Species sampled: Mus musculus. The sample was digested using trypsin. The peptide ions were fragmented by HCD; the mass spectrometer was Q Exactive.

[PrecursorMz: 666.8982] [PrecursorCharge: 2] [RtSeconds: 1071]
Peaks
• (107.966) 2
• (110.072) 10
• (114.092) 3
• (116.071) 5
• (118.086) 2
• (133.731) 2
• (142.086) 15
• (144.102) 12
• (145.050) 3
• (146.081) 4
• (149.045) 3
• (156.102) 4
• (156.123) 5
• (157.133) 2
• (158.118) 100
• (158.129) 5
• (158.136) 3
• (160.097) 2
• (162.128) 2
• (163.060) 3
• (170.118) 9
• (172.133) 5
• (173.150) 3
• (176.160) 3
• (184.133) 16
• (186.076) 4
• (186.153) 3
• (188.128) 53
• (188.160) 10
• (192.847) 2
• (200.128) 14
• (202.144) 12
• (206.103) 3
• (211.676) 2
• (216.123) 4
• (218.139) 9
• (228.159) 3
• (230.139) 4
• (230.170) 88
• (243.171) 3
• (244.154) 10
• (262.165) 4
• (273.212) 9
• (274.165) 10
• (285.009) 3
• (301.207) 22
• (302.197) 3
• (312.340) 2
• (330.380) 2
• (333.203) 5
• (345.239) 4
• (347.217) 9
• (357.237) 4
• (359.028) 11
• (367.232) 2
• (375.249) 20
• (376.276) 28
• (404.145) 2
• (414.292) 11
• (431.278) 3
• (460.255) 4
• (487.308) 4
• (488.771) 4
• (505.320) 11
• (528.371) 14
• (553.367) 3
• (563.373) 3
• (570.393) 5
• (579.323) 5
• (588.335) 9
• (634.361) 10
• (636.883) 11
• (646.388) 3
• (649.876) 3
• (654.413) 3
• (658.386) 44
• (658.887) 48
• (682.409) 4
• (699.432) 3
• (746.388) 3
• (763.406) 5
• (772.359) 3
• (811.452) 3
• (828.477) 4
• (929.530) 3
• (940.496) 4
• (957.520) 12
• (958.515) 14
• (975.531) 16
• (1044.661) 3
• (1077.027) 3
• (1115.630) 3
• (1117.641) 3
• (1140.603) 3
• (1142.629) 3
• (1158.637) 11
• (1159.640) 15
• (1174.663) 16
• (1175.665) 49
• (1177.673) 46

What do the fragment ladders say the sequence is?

Precursor: m/z 666.8982; charge: 2+; neutral mass: 1331.782 Da.

y series, reading in from the C-terminus, initial value water plus a proton (19.018):
y1 376.276: +357.258 = K(+229.16)
y2 505.320: +129.044 = E
y3 634.361: +129.041 = E
y4 763.406: +129.045 = E
Between the last y ion and the whole peptide (MH+): 569.38 = an unread stretch

Stepping through the b ions from the N-terminus, beginning from a proton (1.007):
b1 301.207: +300.200 = A with the terminal +229.16
b2 414.292: +113.085 = L/I
b3 570.393: +156.101 = R
b4 699.432: +129.039 = E
b5 828.477: +129.045 = E
b6 957.520: +129.043 = E
Between the last b ion and the whole peptide (MH+ - H2O): 357.26 = K(+229.16)

It matches [TMT6plex]-ALREEEK[TMT6plex], which is 1331.781 Da by calculation. Telling L from I takes more than these masses.

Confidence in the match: 0.98
Peak annotations:
230.170,cleaved tag
273.212,a1
301.207,b1
376.276,y1
414.292,b2
460.255,y5 2+
487.308,y2-H2O
505.320,y2
553.367,b3-NH3
570.393,b3
634.361,y3
658.386,p-NH3 2+
658.887,p-NH3 2+ iso1
682.409,b4-NH3
699.432,b4
763.406,y4
811.452,b5-NH3
828.477,b5
929.530,a6
940.496,b6-NH3
957.520,b6
958.515,b6 iso1